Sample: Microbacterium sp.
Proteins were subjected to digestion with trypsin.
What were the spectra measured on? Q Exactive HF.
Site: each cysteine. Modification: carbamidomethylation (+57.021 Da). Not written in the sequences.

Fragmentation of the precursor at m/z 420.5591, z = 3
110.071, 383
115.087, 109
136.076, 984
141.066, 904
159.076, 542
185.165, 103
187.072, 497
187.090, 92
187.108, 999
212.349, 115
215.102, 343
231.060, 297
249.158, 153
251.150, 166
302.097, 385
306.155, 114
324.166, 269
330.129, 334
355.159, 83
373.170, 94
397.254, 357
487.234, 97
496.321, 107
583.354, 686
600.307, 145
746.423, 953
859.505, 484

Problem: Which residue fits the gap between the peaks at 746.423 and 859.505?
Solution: The gap amounts to 113.082; the matching residue is leucine or isoleucine (L/I) at residue mass 113.084.

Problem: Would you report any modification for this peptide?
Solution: No modification to report.

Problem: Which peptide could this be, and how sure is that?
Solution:
* ADDVLYSVHLK [0.99]

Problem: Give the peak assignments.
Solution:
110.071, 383 imm(H)
115.087, 109 ?
136.076, 984 imm(Y)
141.066, 904 ?
159.076, 542 a2
185.165, 103 ?
187.072, 497 b2
187.090, 92 ?
187.108, 999 int. SV
212.349, 115 ?
215.102, 343 int. DV
231.060, 297 int. DD
249.158, 153 ?
251.150, 166 int. HL
302.097, 385 b3
306.155, 114 int. SVH-H2O
324.166, 269 int. SVH
330.129, 334 int. DDV
355.159, 83 ?
373.170, 94 ?
397.254, 357 y3
487.234, 97 ?
496.321, 107 y4
583.354, 686 y5
600.307, 145 ?
746.423, 953 y6
859.505, 484 y7

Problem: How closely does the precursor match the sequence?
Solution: Error -0.2 ppm vs. calculated m/z 420.5592.

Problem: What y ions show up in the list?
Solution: y3, y4, y5, y6 and y7.